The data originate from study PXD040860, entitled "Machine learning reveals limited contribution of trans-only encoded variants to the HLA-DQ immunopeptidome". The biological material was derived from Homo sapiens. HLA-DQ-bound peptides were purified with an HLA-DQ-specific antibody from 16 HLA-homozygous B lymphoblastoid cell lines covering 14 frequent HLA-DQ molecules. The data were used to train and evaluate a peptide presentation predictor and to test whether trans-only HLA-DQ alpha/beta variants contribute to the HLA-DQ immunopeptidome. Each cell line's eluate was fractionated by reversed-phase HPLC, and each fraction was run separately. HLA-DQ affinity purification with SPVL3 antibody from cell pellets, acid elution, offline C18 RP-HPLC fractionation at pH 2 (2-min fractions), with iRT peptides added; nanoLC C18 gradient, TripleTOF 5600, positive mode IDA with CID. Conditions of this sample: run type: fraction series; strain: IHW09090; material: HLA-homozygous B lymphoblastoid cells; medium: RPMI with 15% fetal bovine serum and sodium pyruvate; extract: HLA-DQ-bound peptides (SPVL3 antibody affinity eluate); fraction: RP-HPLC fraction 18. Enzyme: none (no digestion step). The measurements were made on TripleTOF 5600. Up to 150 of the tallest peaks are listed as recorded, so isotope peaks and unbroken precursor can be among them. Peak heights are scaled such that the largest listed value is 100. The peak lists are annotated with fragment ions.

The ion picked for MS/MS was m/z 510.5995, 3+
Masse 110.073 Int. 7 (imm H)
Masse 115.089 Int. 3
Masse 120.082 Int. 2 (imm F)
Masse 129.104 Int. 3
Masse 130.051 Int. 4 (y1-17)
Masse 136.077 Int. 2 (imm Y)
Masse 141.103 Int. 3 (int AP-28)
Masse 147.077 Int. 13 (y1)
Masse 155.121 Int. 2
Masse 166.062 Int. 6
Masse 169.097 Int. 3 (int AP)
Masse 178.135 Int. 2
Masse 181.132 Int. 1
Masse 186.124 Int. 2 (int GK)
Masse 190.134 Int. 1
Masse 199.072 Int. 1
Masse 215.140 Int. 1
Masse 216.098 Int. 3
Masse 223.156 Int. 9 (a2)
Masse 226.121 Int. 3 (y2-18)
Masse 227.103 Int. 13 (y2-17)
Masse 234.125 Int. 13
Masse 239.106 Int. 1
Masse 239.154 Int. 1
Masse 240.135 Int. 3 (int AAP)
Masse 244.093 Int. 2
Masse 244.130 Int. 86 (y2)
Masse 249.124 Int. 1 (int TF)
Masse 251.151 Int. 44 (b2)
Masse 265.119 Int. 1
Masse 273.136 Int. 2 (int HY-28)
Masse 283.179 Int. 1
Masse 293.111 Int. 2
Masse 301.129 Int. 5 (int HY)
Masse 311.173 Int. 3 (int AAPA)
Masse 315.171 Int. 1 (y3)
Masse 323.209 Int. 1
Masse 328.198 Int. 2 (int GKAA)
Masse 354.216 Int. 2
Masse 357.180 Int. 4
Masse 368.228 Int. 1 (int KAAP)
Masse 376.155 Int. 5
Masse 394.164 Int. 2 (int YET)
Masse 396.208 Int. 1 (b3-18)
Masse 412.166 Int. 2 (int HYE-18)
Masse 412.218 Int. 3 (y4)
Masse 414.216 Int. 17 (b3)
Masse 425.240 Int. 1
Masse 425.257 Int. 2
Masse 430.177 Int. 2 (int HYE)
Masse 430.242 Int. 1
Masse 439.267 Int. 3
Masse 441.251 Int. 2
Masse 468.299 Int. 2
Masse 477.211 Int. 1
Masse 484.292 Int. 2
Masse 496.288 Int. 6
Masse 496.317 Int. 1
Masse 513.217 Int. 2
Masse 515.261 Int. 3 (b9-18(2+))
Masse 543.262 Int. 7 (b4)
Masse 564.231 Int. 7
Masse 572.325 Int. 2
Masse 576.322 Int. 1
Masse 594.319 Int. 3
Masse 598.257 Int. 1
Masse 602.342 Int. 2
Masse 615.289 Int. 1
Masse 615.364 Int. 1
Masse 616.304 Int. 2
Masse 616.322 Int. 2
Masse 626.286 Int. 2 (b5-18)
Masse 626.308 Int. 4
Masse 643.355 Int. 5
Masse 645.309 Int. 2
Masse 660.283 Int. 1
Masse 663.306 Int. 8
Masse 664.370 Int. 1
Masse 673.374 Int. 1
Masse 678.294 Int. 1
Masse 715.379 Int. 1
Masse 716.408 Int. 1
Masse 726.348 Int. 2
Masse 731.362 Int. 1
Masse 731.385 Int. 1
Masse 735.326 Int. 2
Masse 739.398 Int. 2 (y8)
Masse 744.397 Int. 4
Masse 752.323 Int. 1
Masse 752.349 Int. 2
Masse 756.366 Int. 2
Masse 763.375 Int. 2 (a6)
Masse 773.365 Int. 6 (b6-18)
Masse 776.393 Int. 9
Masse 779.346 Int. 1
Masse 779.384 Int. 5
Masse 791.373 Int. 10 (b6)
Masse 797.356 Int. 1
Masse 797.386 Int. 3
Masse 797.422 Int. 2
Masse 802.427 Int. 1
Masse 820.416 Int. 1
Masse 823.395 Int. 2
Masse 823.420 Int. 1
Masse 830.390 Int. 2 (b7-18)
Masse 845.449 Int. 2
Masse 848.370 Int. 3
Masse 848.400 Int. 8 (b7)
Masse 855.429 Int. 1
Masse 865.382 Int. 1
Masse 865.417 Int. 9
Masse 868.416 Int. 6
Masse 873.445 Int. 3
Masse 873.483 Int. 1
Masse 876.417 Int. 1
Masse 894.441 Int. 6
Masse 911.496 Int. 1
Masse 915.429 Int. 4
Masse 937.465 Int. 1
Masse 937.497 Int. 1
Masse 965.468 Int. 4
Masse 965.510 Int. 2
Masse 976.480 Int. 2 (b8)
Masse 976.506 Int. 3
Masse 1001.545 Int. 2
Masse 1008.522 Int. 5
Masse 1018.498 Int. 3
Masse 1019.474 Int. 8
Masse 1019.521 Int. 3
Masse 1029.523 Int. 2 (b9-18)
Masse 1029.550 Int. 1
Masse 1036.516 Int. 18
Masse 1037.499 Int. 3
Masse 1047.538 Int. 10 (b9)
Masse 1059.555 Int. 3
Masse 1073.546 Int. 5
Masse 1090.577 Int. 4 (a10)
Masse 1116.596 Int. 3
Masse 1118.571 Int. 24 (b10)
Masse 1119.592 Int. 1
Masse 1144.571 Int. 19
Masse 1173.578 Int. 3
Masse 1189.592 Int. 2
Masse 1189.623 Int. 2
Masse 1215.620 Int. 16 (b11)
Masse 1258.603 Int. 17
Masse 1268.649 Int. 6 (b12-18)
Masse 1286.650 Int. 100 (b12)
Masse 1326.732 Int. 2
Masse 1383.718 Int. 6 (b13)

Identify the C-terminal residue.
The residue is glutamine (Q).

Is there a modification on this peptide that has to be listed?
No reportable modification.

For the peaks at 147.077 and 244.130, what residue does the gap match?
Subtraction gives 97.053, which matches the residue mass of proline (P) (97.053).

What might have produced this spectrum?
LHYETFGKAAPAPQ [confident, 99%]